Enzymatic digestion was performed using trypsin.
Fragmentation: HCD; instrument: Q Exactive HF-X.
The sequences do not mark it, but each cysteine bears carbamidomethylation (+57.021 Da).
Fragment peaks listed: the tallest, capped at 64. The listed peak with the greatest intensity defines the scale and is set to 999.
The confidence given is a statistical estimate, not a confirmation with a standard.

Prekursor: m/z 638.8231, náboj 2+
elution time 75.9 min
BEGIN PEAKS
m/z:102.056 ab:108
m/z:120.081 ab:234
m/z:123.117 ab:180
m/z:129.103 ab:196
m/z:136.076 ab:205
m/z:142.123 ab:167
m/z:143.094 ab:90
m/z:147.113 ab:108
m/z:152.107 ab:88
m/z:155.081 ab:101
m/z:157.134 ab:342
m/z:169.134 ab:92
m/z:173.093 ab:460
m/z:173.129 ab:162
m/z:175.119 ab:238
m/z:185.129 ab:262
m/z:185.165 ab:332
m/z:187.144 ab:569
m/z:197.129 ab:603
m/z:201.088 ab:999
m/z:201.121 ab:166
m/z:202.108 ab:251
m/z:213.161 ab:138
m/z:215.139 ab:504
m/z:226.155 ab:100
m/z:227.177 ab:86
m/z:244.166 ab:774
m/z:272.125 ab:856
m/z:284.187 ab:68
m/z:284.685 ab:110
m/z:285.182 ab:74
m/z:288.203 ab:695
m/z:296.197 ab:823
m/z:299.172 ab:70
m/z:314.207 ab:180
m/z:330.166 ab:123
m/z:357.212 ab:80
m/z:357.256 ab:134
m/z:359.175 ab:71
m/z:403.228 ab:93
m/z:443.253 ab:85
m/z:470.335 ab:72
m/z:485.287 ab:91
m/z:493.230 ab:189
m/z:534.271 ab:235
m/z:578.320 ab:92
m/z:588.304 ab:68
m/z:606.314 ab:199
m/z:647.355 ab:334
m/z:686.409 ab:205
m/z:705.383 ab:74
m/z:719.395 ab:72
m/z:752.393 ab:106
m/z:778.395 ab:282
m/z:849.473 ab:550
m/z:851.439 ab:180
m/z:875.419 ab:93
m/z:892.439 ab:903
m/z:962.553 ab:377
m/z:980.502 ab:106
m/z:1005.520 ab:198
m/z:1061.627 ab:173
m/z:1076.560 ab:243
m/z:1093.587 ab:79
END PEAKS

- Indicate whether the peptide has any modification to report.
  No, nothing to report.

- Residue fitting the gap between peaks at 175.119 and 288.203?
  Subtraction gives 113.084, which matches the residue mass of leucine or isoleucine (L/I) (113.084).

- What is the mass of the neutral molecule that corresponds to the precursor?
  It comes to 1275.632 Da, via (m/z − 1.00728) × 2.

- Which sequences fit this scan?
  AEAINMLMDLR, very high, 99%

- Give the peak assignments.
  102.056  Imm-E
173.093  a2
175.119  y1
201.088  b2
272.125  b3
288.203  y2
299.172  int. AIN
359.175  int. INM
403.228  y3
534.271  y4
647.355  y5
778.395  y6
875.419  y7-NH3
892.439  y7
1005.520  y8
1076.560  y9
Looks chimeric with: LTVIYSELLPK [z=2] - y1 147.113, b2 215.139, y2 244.166, b3 314.207, y4 470.335, y6 686.409, y7 849.473, y8 962.553, y9 1061.627